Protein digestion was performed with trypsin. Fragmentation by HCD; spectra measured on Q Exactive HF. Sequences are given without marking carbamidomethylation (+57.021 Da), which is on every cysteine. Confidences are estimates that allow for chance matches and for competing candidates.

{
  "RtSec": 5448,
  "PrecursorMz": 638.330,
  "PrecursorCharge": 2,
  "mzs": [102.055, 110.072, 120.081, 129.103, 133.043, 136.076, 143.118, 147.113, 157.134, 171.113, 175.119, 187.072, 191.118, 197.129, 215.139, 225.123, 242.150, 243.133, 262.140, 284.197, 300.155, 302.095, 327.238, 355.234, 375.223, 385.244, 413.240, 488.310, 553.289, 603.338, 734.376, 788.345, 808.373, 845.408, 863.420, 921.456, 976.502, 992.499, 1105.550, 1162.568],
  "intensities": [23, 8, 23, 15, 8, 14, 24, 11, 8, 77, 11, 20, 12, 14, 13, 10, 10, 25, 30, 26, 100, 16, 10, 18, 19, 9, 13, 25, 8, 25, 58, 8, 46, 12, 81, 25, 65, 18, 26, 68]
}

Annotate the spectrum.
300.155: b(3)
863.420: y(7)
171.113: b(2)
1162.568: y(10)
976.502: y(8)
734.376: y(6)
262.140: y(2)
1105.550: y(9)
243.133: internal EL
488.310: y(4)
603.338: y(5)
143.118: a(2)
102.055: imm(E)
187.072: internal GE
375.223: y(3)
129.103: y(1)-H2O
215.139: internal EL-CO
413.240: b(4)
845.408: y(7)-H2O
147.113: y(1)
225.123: internal EL-H2O
385.244: a(4)
788.345: b(7)

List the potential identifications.
LGELEMDLLDK [99%]
Probable second peptide in the scan: GLLALGEYFHR (2+, m/z 638.35): y(1) 175.119, b(3) 284.197, b(4) 355.234, y(6) 808.373, y(7) 921.456, y(8) 992.499